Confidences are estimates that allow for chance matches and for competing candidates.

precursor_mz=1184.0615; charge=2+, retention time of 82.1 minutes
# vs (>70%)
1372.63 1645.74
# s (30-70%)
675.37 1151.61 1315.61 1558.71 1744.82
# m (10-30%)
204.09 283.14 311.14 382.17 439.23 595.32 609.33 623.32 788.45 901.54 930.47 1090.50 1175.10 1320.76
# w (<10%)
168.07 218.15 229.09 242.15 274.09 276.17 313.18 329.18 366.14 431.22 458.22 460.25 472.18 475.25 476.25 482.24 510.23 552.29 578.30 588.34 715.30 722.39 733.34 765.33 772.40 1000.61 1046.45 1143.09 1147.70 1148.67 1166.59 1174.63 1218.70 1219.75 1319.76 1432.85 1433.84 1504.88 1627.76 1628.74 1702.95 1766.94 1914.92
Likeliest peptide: FYAAGLVSWGPQC[+57.0215]GTYGLYTR
Conf.: near certain, 99%
Also possible: none in contention
Chemical formula: C110H155N27O30S
Matched intensity: 55%
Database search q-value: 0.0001
Neutral mass: 2366.108 Da
Interpreted peaks: 242.15 is internal AGL | 276.17 is y2 | 283.14 is a2 | 311.14 is b2 | 382.17 is b3 | 439.23 is y3 | 482.24 is a5 | 510.23 is b5 | 595.32 is a6 | 609.33 is y5 | 623.32 is b6 | 722.39 is b7 | 772.40 is y6 | 930.47 is y8 | 1090.50 is y9 | 1315.61 is y11 | 1372.63 is y12 | 1558.71 is y13 | 1645.74 is y14 | 1744.82 is y15 | 1914.92 is y17

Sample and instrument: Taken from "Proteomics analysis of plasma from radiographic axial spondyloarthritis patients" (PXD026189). Organism(s): Homo sapiens. Sample conditions: material: depleted plasma; time: baseline; treatment: none (pre-treatment); clinical group: axial spondyloarthritis, responder. Digestion enzyme: trypsin. MS used: Q Exactive HF.